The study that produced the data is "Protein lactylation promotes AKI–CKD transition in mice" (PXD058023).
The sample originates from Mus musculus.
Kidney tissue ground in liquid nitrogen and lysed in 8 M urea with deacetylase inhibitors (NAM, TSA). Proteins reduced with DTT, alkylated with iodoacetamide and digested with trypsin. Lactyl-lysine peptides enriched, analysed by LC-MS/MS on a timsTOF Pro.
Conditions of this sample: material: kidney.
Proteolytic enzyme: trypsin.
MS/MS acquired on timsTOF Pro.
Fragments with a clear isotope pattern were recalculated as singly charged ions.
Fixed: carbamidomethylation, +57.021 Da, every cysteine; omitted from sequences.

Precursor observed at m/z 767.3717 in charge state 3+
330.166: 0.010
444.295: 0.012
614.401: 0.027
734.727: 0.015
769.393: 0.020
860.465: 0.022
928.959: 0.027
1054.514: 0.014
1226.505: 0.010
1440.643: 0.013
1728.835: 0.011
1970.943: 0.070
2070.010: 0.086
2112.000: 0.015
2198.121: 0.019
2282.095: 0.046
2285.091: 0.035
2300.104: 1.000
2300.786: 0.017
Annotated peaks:
b(3): 330.166
y(4): 444.295
y(6): 614.401
y(8): 860.465
y(15)^2: 928.959
b(10): 1226.505
b(11): 1440.643
y(14): 1728.835
y(16): 1970.943
y(17): 2070.010
parent: 2300.104
Call: TEVNQIHEDCK[hydroxyisobutyryl]DMGLLVGR
Certainty: 40%
Close rivals: none